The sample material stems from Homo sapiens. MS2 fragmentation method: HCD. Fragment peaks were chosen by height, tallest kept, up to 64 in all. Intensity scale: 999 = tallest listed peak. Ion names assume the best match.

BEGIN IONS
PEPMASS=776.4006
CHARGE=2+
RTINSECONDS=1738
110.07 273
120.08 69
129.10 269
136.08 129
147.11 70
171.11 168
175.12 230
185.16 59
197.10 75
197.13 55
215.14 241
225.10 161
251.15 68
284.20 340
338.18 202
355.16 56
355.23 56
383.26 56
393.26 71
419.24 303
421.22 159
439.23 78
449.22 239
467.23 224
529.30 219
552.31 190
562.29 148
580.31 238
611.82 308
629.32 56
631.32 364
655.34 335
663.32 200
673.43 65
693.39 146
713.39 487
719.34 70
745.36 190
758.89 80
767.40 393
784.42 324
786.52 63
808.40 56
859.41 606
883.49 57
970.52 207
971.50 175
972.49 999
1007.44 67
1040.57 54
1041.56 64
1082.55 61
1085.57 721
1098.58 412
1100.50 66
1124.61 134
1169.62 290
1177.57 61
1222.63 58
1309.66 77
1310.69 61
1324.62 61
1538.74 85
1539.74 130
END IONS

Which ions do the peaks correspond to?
{"175.12": "y1", "419.24": "y3", "631.32": "y5", "745.36": "y6", "859.41": "y7", "972.49": "y8", "1085.57": "y9", "1222.63": "y10", "611.82": "y10++", "1309.66": "y11", "655.34": "y11++", "467.23": "b4", "580.31": "b5", "693.39": "b6", "449.22": "b4-H2O", "562.29": "b5-H2O", "215.14": "a2", "439.23": "a4", "552.31": "a5", "767.40": "precursor-H2O++", "197.10": "SH-CO internal", "225.10": "SH internal", "251.15": "HL internal", "338.18": "ISH internal", "110.07": "Imm-H"}

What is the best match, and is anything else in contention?
EISHLLNNPDIMR, probability 0.99

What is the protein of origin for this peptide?
Ubiquilin-2 (UBQLN2, Q9UHD9), residues 220 to 232.

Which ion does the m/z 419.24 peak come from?
The peak at m/z 419.24 belongs to y3, i.e. the last 3 residues (IMR), charge 1+.

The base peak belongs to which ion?
The ion y8 accounts for m/z 972.49: the last 8 residues (LNNPDIMR), charge 1+.

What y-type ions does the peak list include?
y1, y3, y5, y6, y7, y8, y9, y10 and y11.